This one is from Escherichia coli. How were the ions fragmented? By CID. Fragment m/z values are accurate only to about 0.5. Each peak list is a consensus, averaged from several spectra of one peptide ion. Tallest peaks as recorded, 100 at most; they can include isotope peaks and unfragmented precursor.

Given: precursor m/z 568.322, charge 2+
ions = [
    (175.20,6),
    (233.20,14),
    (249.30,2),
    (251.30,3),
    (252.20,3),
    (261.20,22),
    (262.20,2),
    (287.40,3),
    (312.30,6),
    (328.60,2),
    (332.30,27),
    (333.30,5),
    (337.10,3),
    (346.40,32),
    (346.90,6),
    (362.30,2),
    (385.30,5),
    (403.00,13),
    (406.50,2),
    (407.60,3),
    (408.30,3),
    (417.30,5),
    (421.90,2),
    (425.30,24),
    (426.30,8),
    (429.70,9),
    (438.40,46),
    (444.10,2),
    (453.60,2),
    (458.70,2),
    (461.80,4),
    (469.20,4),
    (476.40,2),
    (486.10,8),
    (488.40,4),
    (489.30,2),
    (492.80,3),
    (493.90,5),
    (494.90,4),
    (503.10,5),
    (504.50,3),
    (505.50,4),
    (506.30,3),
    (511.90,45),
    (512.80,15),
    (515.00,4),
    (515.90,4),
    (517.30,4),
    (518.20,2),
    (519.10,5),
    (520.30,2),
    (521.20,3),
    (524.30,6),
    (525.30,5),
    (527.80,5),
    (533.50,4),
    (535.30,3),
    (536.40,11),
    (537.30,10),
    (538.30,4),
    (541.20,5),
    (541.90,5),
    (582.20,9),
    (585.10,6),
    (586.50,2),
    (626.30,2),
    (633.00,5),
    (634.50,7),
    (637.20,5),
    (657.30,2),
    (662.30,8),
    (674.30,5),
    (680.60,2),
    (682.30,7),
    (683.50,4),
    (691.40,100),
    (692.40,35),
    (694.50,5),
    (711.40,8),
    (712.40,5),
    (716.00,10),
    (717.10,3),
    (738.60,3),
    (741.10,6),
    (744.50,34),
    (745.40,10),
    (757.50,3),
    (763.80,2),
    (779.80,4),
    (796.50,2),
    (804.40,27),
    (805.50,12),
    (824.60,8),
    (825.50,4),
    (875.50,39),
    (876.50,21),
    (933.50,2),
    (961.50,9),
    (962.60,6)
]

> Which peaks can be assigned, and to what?
175.20 (y1 +R) | 312.30 (y2 +H) | 425.30 (y3 +L) | 691.40 (y5 +HE) | 346.40 (y5++) | 804.40 (y6 +L) | 403.00 (y6++) | 875.50 (y7 +A) | 438.40 (y7++) | 511.90 (y8++ +F) | 261.20 (b2 +IF) | 332.30 (b3 +A) | 711.40 (b6 +LHE) | 961.50 (b8 +LH) | 408.30 (y3-NH3) | 536.40 (y4-H2O) | 233.20 (a2) | 796.50 (a7) | 426.30 (y3 13C) | 692.40 (y5 13C) | 805.50 (y6 13C) | 876.50 (y7 13C) | 962.60 (b8 13C)

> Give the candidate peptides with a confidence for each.
IFALHELHR
Chance of being right: 99%

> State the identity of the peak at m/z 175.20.
The ion observed at m/z 175.20 is y1. It represents the last residue (R), charge 1+.

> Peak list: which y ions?
y1, y2, y3, y5, y6, y7 and y8.

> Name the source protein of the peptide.
Uncharacterized protein YbgA (ybgA, P24252), residues 14 to 22.